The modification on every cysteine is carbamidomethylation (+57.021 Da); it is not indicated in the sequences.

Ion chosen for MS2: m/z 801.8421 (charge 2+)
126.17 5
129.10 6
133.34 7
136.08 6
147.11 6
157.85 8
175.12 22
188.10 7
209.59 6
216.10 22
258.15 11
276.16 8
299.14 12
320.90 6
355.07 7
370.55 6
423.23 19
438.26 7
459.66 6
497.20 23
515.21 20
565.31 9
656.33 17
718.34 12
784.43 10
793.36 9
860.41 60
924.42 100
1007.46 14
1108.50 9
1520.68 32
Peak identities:
147.11  y1 +K
276.16  y2 +E
423.23  y3 +F
565.31  y5 +AA
924.42  y8 +PDM(ox)
216.10  b2 +QS
129.10  y1-H2O
258.15  y2-H2O
1007.46  y9-CH4SO
1108.50  y10-CH4SO
299.14  b3-H2O
515.21  b5-NH3
188.10  a2
Peptide: QSTNTM(ox)PDM(ox)AAFEK - 90%
Mass error: -0.3 ppm
Matched intensity: 49%
Bond coverage: 6 of 13
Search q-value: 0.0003
From protein: Ubiquinol oxidase subunit 2 (cyoA, A0A7H8UJZ9)
Protein positions: 240-253
Protein's organism: Enterobacter cloacae
Precursor neutral mass: 1601.670 Da
Order not shown by the fragments: Q1-S2, T3-M6, P7-M9

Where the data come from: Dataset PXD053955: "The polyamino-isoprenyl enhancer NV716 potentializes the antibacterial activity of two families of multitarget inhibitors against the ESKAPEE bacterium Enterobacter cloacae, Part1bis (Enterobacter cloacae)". Sample organism: Enterobacter cloacae. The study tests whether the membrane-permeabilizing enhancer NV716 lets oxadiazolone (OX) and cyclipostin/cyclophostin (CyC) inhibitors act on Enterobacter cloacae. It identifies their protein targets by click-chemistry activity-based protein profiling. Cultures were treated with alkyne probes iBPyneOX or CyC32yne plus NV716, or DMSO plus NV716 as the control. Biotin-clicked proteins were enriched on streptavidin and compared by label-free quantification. Sample details: strain: ATCC 23355; material: cell lysate; extract: streptavidin enrichment of click-labelled proteins. Protease for the digest: trypsin. These spectra were measured on Q Exactive Plus. Fragment peaks have been charge-reduced to 1+ wherever their charge could be determined.